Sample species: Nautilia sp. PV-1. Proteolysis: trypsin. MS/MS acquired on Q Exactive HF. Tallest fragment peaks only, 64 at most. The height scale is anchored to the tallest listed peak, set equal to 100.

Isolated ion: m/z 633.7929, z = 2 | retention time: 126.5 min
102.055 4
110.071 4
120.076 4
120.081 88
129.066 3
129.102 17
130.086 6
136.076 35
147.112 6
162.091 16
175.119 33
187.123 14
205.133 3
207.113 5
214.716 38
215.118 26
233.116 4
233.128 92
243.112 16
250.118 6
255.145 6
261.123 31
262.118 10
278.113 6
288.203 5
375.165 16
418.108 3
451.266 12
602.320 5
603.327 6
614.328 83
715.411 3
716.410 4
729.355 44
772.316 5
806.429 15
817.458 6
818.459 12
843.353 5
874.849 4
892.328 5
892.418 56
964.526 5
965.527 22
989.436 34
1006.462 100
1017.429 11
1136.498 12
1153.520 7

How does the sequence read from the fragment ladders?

Precursor at m/z 633.7929 and 2+, hence neutral mass 1265.571 Da.

y ladder, starting at 19.018 for water plus a proton, read from the C-terminus:
y1 175.119: +156.101 = R
y2 288.203: +113.084 = L/I
y3 451.266: +163.063 = Y
y4 614.328: +163.062 = Y
y5 729.355: +115.027 = D
y6 892.418: +163.063 = Y
y7 1006.462: +114.044 = N
y8 1153.520: +147.058 = F
Gap between the last y ion and the whole peptide (MH+): 113.06 = A with the terminal +42.01

b series, N-terminal residue first, counted from a proton (1.007):
b2 261.123: +260.116 = a gap that fits L/I + M(+15.99), or P + Y (order open)
b3 375.165: +114.042 = N

(ac)-AFNYDYYLR is the matched peptide, and its calculated mass is 1265.572 Da. The steps do not tell L from I, so the letters chosen there are not shown by the ladders.

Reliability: 0.99
Explained peaks: 120.081: Imm-F, 136.076: Imm-Y, 175.119: y1, 233.128: a2, 243.112: b2-H2O, 250.118: internal-NY-CO, 261.123: b2, 262.118: internal-FN, 278.113: internal-NY, 288.203: y2, 375.165: b3, 451.266: y3, 614.328: y4, 729.355: y5, 892.418: y6, 989.436: y7-NH3, 1006.462: y7, 1136.498: y8-NH3, 1153.520: y8